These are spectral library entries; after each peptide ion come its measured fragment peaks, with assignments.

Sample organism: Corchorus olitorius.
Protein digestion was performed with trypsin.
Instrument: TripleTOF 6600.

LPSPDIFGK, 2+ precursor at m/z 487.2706
204.149 5
211.135 5
213.101 8
234.141 5
270.157 5
301.112 5
361.199 10
366.128 8
382.201 8 y7^2+
430.745 40 y8^2+
431.115 10
431.238 20
464.290 15 y4
510.241 10
510.283 10
526.298 8
546.334 10
580.351 10
612.289 5
676.372 91 y6
677.963 5
718.354 8
733.381 5
743.393 8
763.409 100 y7
773.388 20
786.370 5
814.479 5
827.432 5 b8
839.527 5
860.456 57 y8
861.439 8
861.508 3
862.196 5
862.263 3
878.483 5
878.544 5
900.515 3
900.565 3
1016.487 2
1185.594 2
Reliability: 0.99

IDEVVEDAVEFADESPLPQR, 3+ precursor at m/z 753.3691
201.113 4
201.135 5
213.102 4
217.074 3
229.121 9 b2
245.074 5 int DE
300.152 3 int AVE
310.177 3
324.115 3
334.152 4
344.143 7 int DEV
344.181 6
354.143 4
357.213 3
358.153 8 b3
369.177 5
381.224 3
383.214 4 y3-NH3
400.234 27 y3
401.452 3
415.193 3
428.229 3
457.215 7 b4
485.265 3
513.318 6 y4
514.241 4
523.299 3
605.351 4
610.357 100 y5
610.414 10
610.775 3
611.808 4
614.290 4
643.305 3
654.430 3
685.345 4 b6
697.393 13 y6
697.441 6
698.409 8
758.322 6
760.351 3
826.449 12 y7
827.415 3
827.495 3
853.397 4 b8-H2O
871.381 3 b8
871.446 3
872.443 4
876.434 3
915.453 5
941.487 16 y8
942.469 5 y17-NH3^2+
970.478 9 b9
1012.498 10 y9
1013.521 6
1099.544 3 b10
1141.544 3 y10-H2O
1159.579 4 y10
1160.579 7
1179.584 3
1221.775 6
1288.627 4 y11
1289.602 3
1387.690 3 y12
Reliability: 0.99

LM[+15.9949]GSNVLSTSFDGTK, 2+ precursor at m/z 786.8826
229.124 37
233.165 25
244.113 25
258.108 62
261.067 25
308.319 37
309.110 25
313.134 50
352.120 37
388.220 25
388.255 25
389.480 49
421.242 25
440.216 49
442.215 37
470.189 37
489.729 38
537.255 25
551.770 50
568.299 37
574.293 25
605.712 25
618.279 37 b6
654.286 51
654.331 54 y6
690.374 25
721.339 49 y14-H2O^2+
755.396 49 y7
760.401 38
777.919 62
796.369 25
831.384 25
831.462 25
842.391 54 y8
842.447 45
902.494 25
955.487 100 y9
956.467 25
960.504 25
968.451 25
988.434 25
999.569 49
1007.470 49
1054.555 25 y10
1072.435 25
1074.536 37
1088.591 37
1089.513 25
1143.534 25
1168.582 37 y11
1168.645 25
1169.617 49
1204.607 37 b12-CH4SO
1255.637 37 y12
1276.627 25
1276.696 25
1294.592 25
1294.656 12 y13-H2O
1312.589 25
1312.687 25 y13
1316.671 25
1387.694 25
1459.643 25 y14
1553.859 25
Reliability: 0.99

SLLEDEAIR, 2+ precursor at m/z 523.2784
201.129 66 b2
201.945 5
215.150 7
217.088 5
227.085 5
227.176 12 int LL
228.184 5
232.060 5
233.156 5
248.132 5
285.043 7
314.199 20 b3
314.231 7
342.221 7 y3-NH3
346.129 7
359.229 7 y3
390.180 7
409.491 5
415.834 10
432.741 7
446.272 7
488.273 9 y4
512.788 10
590.843 10
591.243 7
594.366 10
603.306 46 y5
603.351 23
614.352 10
625.325 7
631.240 7
671.378 5
685.313 10
732.359 80 y6
733.327 7
739.372 7
742.305 5
773.360 5
787.427 5
819.463 5
819.573 2
825.540 5
845.424 100 y7
845.505 17
846.453 59
848.126 2
848.179 2
848.240 2
853.495 5
958.533 2 y8
1142.453 2
1207.666 12
Reliability: 0.99